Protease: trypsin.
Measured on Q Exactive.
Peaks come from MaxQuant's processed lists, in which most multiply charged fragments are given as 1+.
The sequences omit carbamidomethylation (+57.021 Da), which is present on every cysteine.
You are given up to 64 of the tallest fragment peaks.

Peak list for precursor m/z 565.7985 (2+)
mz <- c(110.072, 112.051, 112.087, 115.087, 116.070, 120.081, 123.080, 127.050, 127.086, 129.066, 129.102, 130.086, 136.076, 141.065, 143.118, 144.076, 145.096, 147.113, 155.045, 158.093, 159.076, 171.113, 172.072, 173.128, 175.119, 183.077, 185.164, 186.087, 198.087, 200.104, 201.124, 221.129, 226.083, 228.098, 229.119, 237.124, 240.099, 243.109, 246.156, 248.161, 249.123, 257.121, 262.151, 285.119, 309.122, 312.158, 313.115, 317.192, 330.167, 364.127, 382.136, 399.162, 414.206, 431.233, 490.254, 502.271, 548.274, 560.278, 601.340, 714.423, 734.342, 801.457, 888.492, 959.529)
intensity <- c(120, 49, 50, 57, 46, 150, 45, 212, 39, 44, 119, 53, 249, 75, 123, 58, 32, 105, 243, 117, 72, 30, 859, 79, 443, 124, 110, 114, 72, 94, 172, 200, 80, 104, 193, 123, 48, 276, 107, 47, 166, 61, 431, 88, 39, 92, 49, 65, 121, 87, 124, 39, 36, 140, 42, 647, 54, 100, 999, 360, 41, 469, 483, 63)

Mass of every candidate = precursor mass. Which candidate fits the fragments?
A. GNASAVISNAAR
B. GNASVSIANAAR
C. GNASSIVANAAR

Option C.

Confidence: high, 99%
Explained peaks:
112.087  imm R-NH3
141.065  int. AS-H2O
143.118  int. VA-CO
144.076  a2
155.045  b2-NH3
158.093  y1-NH3
159.076  int. AS
171.113  int. VA
172.072  b2
173.128  int. SI-CO
175.119  y1
186.087  int. NA
201.124  int. SI
226.083  b3-NH3
243.109  b3
246.156  y2
313.115  b4-NH3
317.192  y3
399.162  b5-H2O
414.206  y4-NH3
431.233  y4
502.271  y5
601.340  y6
714.423  y7
801.457  y8
888.492  y9
959.529  y10